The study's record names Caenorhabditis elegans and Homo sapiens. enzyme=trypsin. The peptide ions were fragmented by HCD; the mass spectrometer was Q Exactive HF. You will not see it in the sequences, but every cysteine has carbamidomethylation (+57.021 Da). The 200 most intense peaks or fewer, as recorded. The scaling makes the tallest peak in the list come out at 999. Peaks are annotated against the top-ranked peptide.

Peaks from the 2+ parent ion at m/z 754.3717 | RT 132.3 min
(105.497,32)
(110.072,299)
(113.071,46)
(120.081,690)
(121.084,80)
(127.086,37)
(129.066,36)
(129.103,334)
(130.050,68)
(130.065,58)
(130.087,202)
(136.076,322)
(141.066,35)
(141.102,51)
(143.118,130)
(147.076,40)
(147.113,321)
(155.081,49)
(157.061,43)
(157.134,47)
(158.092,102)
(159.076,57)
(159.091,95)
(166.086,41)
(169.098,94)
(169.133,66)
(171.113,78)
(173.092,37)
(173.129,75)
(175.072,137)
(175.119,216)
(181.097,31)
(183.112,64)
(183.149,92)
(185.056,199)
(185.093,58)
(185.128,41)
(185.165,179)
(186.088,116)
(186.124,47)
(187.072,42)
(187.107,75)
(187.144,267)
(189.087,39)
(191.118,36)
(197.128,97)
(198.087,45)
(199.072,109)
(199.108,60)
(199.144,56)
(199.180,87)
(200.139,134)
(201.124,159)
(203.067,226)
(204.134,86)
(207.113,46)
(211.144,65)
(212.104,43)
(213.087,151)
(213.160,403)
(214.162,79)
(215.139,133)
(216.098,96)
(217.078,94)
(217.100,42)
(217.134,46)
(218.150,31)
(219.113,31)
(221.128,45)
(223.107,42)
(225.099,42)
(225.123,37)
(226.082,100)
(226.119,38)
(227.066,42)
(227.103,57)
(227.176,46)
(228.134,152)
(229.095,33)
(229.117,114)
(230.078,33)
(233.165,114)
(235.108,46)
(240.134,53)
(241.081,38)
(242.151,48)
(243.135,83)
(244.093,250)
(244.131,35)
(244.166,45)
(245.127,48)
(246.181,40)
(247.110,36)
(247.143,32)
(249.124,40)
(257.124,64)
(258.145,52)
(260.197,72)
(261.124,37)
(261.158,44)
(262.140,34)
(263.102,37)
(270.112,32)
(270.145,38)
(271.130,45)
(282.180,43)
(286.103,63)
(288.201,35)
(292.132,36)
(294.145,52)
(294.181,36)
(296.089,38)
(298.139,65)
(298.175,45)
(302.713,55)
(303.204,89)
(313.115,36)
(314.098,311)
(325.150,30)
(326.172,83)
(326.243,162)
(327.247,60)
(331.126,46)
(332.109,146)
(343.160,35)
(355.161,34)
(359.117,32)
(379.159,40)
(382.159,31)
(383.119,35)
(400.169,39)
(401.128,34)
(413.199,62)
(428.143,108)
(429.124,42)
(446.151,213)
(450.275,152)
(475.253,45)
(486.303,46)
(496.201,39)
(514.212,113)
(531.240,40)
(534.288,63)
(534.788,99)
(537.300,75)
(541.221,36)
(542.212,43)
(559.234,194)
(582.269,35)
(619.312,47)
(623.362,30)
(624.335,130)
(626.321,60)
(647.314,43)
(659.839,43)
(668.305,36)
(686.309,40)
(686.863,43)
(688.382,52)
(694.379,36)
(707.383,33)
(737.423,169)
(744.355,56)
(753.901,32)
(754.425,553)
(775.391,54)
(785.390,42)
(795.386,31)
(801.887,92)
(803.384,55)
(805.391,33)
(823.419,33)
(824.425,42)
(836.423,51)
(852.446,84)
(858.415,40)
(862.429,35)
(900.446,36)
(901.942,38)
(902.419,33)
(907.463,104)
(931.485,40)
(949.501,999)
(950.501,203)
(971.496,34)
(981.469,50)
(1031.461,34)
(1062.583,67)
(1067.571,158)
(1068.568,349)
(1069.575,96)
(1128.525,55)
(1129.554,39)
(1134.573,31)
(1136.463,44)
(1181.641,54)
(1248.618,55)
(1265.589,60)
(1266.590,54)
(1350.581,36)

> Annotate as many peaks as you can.
y9 at 949.50 | immonium F at 120.08 | y1-H2O at 129.10 | y1 at 147.11 | b3-H2O at 314.10 | b2 at 203.07 | b4 at 446.15 | y9 iso1 at 950.50 | y1-NH3 at 130.09 | b2-H2O at 185.06 | b5 at 559.23 | y7 at 737.42 | y4 at 450.28 | b3 at 332.11 | a2 at 175.07 | y6 at 624.34 | b4-H2O at 428.14 | y3 at 303.20 | y8 at 852.45 | LPD internal at 326.17 | immonium F iso1 at 121.08 | y5 at 537.30 | y10 at 1062.58 | SEN internal at 331.13 | y9++ at 475.25 | b5-NH3 at 542.21 | b4-NH3 at 429.12 | SSFG internal at 379.16 | a5 at 531.24 | y9-H2O at 931.49 | y2 at 246.18 | SEN-H2O internal at 313.12 | b5-H2O at 541.22

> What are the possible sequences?
DSENLPDLSSFGVK (98%)

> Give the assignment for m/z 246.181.
m/z 246.181: y2, the last 2 residues (VK), charge 1+.

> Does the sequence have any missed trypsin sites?
None present.

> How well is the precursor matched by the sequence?
The calculated m/z is 754.3674, so the error is +5.7 ppm.